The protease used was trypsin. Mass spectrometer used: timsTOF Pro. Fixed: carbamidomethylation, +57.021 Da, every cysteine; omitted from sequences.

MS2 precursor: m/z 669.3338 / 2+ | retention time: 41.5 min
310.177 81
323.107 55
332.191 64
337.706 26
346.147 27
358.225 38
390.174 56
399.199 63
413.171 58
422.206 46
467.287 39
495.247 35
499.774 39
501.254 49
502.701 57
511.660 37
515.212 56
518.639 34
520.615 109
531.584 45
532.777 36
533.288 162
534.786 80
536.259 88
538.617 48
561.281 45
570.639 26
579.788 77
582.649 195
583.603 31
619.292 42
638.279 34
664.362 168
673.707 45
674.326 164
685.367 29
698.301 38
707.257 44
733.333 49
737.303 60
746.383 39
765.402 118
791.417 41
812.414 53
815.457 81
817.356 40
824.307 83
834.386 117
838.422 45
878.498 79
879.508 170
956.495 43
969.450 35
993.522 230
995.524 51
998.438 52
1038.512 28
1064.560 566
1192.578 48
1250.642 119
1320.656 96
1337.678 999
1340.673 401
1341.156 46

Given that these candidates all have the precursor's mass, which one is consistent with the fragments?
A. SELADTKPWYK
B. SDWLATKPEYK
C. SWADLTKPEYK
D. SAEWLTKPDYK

The answer is C.

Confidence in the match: 0.99
Fragment ions:
m/z 310.177: y2+
m/z 532.777: y9++
m/z 664.362: y5+
m/z 674.326: b6+
m/z 765.402: y6+
m/z 878.498: y7+
m/z 993.522: y8+
m/z 1064.560: y9+
m/z 1250.642: y10+
m/z 1337.678: parent+